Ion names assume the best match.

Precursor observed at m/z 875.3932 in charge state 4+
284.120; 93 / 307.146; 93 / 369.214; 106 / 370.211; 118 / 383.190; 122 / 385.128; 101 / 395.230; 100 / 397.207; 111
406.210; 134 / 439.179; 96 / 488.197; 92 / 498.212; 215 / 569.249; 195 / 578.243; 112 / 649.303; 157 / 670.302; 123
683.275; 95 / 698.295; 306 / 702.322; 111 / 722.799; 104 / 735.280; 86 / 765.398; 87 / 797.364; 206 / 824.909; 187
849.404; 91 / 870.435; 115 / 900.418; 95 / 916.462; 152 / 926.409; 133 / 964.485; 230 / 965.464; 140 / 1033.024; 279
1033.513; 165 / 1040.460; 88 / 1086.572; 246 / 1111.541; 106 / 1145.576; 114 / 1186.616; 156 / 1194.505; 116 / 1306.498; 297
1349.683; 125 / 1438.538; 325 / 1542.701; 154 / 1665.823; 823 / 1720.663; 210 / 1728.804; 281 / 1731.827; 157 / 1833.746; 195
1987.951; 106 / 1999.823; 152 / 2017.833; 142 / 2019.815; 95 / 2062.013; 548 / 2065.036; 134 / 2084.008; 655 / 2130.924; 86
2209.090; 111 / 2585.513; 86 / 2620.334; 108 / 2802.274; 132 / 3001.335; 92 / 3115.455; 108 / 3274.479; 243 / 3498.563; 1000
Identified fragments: {"307.146": "y2 +C[Carbamidomethyl]K", "406.210": "y3 +V", "964.485": "y8", "1111.541": "y9 +F", "649.303": "y11^2+ +AD", "1665.823": "y15", "2062.013": "y19", "3001.335": "y27", "3274.479": "y29 +C[Carbamidomethyl]I", "385.128": "b3 +SHC[Carbamidomethyl]", "498.212": "b4 +I", "569.249": "b5 +A", "698.295": "b6 +E", "797.364": "b7 +V", "926.409": "b8 +E", "1040.460": "b9 +N", "578.243": "b10^2+ +D", "1306.498": "b11 +E[Cation:Na]", "1720.663": "b15", "1833.746": "b16 +L", "2017.833": "b18 +PS", "2130.924": "b19 +L", "1194.505": "b22^2+ +AAD", "824.909": "y15-17^2+", "1999.823": "b18-18", "670.302": "a6", "3498.563": "prec", "369.214": "internal-PSLA", "397.207": "internal-PADL"}
Assignment: SHC[Carbamidomethyl]IAEVENDEMPADLPSLAADFVESKDVC[Carbamidomethyl]K with a sodium ion in place of a proton (+21.982 Da) (unlocalised), 0.90
Protein match: Albumin (ALB, P02768)
Residues: 311-341
Protein's organism: Homo sapiens

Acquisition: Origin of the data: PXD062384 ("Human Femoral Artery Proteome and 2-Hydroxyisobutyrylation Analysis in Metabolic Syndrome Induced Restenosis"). This one is from Homo sapiens. Cleaved with trypsin. Tandem mass spectra were obtained on timsTOF Pro. These are deconvoluted peaks, so an ion of higher charge, the precursor included, can appear at its 1+ m/z.